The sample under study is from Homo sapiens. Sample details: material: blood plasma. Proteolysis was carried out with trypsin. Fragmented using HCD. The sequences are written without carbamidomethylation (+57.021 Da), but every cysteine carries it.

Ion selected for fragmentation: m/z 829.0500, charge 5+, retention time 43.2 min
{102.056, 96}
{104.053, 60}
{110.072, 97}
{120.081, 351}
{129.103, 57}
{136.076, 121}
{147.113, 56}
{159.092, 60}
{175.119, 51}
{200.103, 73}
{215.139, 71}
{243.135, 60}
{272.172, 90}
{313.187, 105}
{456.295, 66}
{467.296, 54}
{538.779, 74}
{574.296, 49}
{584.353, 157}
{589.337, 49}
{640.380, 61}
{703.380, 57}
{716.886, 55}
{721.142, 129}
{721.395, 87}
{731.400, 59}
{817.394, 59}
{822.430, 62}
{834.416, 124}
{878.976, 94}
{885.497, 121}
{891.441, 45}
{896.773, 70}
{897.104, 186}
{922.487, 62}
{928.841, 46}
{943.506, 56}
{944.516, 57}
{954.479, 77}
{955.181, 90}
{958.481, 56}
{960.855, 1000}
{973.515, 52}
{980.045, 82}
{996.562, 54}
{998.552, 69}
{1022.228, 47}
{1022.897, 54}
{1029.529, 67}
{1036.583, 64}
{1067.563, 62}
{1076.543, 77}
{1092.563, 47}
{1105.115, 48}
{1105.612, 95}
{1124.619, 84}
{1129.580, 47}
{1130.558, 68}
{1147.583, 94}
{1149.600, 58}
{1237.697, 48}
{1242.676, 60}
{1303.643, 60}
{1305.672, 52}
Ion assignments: 175.119 -> y1 +R; 272.172 -> y2 +P; 456.295 -> y4 +AL; 584.353 -> y5 +Q; 996.562 -> y9; 1124.619 -> y10 +Q; 1237.697 -> y11 +L; 944.516 -> y17++; 980.045 -> y18++ +A; 1036.583 -> y19++ +L; 1105.115 -> y20++ +H; 1242.676 -> y22++ +FQ; 885.497 -> y24+++ +GL; 960.855 -> y26+++ +PE; 998.552 -> y27+++ +L; 1022.228 -> y28+++ +A; 215.139 -> b2 +LT; 589.337 -> b5 +LNF; 703.380 -> b6 +N; 834.416 -> b7 +M; 1076.543 -> b9 +LE; 1147.583 -> b10 +A; 817.394 -> b7-NH3; 1129.580 -> b10-H2O; 1130.558 -> b10-NH3; 200.103 -> int(QA); 243.135 -> int(LE); 313.187 -> int(LQA); 102.056 -> imm E; 104.053 -> imm M; 110.072 -> imm H; 120.081 -> imm F; 1105.612 -> y20++ iso1
Proposed peptide: LTLNFNMLEALPEGLFQHLAALESLHLQGNQLQALPR at M+1 (confidence 90%)
PTMs: none
Elemental formula: C187H299N51O53S
Monoisotopic mass: 4139.1990 Da
Bond coverage: 20 of 36
Species: Homo sapiens
Measured neutral mass: 4140.214 Da (M+1 peak)
Order not fixed by the main ion series: L1-T2, L3-F5, L8-E9, P12-E13, G14-L15, F16-Q17, A21-H26, G29-L32, A34-L35